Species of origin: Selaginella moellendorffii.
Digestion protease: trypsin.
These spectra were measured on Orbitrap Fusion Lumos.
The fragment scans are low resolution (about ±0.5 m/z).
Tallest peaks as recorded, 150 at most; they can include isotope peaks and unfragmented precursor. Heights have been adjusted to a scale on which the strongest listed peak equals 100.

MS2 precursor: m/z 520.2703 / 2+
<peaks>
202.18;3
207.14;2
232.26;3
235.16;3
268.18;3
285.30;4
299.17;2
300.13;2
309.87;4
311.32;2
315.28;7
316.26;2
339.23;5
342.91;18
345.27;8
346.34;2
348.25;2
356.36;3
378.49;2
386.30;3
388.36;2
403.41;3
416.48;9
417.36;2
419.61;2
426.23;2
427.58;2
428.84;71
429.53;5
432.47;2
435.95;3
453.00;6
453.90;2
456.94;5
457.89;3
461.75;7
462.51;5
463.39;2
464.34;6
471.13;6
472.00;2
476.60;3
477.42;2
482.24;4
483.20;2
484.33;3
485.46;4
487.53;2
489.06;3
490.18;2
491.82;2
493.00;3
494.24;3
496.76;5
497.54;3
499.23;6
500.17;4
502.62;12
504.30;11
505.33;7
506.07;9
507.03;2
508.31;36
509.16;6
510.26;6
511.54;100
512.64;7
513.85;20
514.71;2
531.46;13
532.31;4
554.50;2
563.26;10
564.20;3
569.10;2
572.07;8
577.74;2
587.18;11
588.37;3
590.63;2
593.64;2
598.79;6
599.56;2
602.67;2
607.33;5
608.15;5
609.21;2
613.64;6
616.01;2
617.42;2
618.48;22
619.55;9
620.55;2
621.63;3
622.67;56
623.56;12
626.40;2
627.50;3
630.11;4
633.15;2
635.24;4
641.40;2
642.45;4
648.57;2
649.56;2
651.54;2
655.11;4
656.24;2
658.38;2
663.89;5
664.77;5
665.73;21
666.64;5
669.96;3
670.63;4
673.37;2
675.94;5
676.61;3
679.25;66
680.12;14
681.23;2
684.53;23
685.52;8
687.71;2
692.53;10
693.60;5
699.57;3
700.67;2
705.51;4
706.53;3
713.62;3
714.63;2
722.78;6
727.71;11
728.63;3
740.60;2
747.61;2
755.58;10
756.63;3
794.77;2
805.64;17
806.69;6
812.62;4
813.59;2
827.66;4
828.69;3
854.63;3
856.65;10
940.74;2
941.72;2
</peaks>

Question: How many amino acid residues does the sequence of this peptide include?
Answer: Its length is 9 residues.

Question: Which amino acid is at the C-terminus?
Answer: It is arginine (R).

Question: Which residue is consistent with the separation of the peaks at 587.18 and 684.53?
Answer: Gap 97.35: proline (P), residue mass 97.05.

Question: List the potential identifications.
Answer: QGVAPPWER
Estimated confidence: fairly confident, 90%

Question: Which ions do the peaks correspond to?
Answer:
| m/z | ion |
|---|---|
| 285.30 | b3 |
| 342.91 | y5^2 |
| 356.36 | b4 |
| 511.54 | p-H2O^2 |
| 587.18 | y4 |
| 588.37 | y4+i |
| 684.53 | y5 |
| 685.52 | y5+i |
| 755.58 | y6 |
| 756.63 | y6+i |
| 854.63 | y7 |

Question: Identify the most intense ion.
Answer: Peak at m/z 511.54, assigned p-H2O^2: the whole peptide after loss of water.